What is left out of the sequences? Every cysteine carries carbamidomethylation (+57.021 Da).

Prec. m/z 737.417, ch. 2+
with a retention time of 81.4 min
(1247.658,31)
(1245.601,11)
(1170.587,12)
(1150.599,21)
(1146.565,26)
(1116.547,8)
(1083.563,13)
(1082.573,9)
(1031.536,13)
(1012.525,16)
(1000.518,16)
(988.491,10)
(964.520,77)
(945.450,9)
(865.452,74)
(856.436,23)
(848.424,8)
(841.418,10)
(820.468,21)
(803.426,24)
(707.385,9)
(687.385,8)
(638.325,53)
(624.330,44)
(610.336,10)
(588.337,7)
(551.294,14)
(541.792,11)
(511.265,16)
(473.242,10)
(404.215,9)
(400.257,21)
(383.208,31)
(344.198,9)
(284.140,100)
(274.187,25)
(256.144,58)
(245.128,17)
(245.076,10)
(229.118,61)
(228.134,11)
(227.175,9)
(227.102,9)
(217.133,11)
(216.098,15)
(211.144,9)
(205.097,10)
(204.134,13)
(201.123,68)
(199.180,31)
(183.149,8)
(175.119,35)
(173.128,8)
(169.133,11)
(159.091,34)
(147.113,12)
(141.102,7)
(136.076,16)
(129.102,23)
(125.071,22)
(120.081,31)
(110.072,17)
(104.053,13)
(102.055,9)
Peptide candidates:
- LLPWVQVSGGVYR - secure
Mods: none | Molecular formula: C70H108N18O17 | Theoretical neutral mass: 1472.8140 Da | Bond coverage: 7 of 12 | Residues the ladder does not order: Q6-V7, G9-Y12
Labelled peaks: Y immonium at 136.076, W immonium at 159.091, y1 at 175.119, a2 at 199.180, b2 at 227.175, int(PWV) at 383.208, int(PWVQ) at 511.265, y5 at 551.294, int(PWVQV) at 610.336, y11(2+) at 624.330, y6 at 638.325, y8-17 at 848.424, y8 at 865.452, y9 at 964.520, y10 at 1150.599, y11 at 1247.658
Likely interfering peptide: DLVDDLSQALDAAK [z=2] - y1 at 147.113, b2 at 229.118, y4 at 404.215, y6 at 588.337, y8 at 803.426, y10 at 1031.536, y11 at 1146.565

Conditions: The sample was sourced from Myxococcus xanthus DK 1622. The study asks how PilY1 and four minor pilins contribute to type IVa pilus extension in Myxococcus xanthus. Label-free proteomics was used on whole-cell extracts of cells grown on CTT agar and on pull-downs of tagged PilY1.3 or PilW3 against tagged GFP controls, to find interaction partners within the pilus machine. The proteins underwent trypsin digestion. Acquired on Q Exactive.